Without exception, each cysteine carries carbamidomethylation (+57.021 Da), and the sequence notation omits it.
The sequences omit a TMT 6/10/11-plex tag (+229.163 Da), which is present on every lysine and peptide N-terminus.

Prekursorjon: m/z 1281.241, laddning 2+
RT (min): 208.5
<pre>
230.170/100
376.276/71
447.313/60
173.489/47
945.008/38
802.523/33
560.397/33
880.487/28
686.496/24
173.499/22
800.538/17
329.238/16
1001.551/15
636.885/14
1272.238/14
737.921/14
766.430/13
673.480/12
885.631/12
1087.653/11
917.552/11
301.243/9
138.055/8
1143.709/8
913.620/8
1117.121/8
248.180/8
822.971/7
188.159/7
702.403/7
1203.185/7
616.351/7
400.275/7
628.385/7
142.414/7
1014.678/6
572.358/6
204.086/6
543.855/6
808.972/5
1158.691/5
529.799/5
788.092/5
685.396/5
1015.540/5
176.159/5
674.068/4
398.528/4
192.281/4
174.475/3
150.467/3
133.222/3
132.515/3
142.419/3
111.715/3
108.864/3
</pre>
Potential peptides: {"VKNLTEEMAGLDEIIAK": "99%"}
Bonds covered: 15 of 16; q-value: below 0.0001; Measured neutral mass: 2560.467 Da; Order not fixed by the main ion series: E7-M8
Fragment annotation: intact tag = 230.170, a1 = 301.243, b1 = 329.238, y1 = 376.276, y2 = 447.313, y3 = 560.397, y4 = 673.480, b2 = 686.496, b8(2+) = 702.403, b9(2+) = 737.921, b10(2+) = 766.430, b3 = 800.538, y5 = 802.523, b11(2+) = 822.971, b12(2+) = 880.487, a4 = 885.631, b4 = 913.620, y6 = 917.552, b13(2+) = 945.008, b14(2+) = 1001.551, b5 = 1014.678, y8 = 1087.653, y16(2+) = 1117.121, b6 = 1143.709, y9 = 1158.691, p-H2O(2+) = 1272.238

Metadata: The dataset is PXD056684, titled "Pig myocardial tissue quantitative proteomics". Taxonomy: Sus scrofa domesticus. The sample was digested using trypsin. The instrument in this experiment was Orbitrap Fusion; ions were fragmented by HCD.